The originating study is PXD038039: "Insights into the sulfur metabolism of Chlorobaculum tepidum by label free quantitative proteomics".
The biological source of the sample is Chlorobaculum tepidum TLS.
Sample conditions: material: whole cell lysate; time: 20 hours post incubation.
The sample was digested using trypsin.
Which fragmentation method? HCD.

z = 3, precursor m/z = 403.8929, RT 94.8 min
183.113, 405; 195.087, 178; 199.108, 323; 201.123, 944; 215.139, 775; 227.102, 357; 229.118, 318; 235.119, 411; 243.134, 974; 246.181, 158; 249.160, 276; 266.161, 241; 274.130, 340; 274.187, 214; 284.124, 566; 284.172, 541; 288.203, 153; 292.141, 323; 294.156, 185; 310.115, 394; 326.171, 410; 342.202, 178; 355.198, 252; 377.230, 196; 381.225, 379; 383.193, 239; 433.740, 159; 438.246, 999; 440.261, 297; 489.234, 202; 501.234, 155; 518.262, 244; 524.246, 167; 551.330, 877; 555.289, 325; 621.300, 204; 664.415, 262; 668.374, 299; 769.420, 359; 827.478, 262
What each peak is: y4 (438.25); y5 (551.33); b3 (284.12); y2 (284.17); internal PEV (326.17); y3 (381.23); internal GPH (292.14); y7 (827.48); y6 (664.42); a4 (355.20); y2-18 (266.16); b4 (383.19); internal PEVY (489.23)
Match: GPEVYILGPHK (confidence 0.99)
Mods: none; Chemical formula: C57H88N14O15; Calculated monoisotopic mass: 1208.6554 Da; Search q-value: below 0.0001; Protein: N-acetylmuramoyl-L-alanine amidase (amiB, Q8KGB4); Location: 402-412; Neutral mass: 1208.657 Da
Probably co-isolated: IEVPTLDGHVK/3 at m/z 403.23, with b2 (243.13); y2 (246.18); b3 (342.20); y4 (440.26); y5 (555.29); y6 (668.37); y7 (769.42)